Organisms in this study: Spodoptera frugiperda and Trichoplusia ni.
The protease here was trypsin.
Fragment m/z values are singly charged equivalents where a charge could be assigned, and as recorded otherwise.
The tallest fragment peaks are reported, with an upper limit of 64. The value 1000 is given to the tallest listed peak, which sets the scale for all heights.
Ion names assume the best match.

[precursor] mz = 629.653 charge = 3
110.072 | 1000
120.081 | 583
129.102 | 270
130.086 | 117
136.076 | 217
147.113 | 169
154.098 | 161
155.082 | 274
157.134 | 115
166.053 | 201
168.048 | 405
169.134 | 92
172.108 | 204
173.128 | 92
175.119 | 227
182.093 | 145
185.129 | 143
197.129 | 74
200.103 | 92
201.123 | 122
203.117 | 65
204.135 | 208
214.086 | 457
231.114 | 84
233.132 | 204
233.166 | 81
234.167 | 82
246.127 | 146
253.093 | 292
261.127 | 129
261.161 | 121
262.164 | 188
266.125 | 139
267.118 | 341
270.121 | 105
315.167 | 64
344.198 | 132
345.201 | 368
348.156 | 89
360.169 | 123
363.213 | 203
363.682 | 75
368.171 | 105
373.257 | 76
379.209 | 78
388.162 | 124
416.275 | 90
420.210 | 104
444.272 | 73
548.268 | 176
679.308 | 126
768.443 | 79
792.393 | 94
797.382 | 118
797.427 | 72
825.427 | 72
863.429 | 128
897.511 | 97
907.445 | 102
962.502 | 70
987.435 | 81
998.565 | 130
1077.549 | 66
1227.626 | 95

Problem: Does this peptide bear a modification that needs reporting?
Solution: The answer is no.

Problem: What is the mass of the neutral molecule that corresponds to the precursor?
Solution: 1885.937 Da [(m/z − 1.00728) × 3].

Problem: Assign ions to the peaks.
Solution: 147.113 y1 +K, 204.135 y2 +G, 420.210 y4 +SE, 246.127 y5²⁺ +A, 548.268 y6 +G, 679.308 y7 +M, 792.393 y8 +L, 863.429 y9 +A, 962.502 y10 +V, 1227.626 y12 +HQ, 200.103 b2 +QA, 129.102 y1-H2O, 130.086 y1-NH3, 315.167 y3-H2O, 266.125 y6-NH3²⁺, 182.093 b2-H2O, 907.445 b8-H2O, 1077.549 b10-H2O, 172.108 a2, 348.156 internal-PYS, 379.209 internal-IHQ, 110.072 imm(H), 136.076 imm(Y)

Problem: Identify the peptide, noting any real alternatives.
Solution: QAPYSIHQVALMGASEGK
How sure: 99%

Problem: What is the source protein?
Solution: Cysteine protease (LOC118273321, A0A2H1WGE5, Spodoptera frugiperda), residues 122 to 139 (shared; other genes: 1).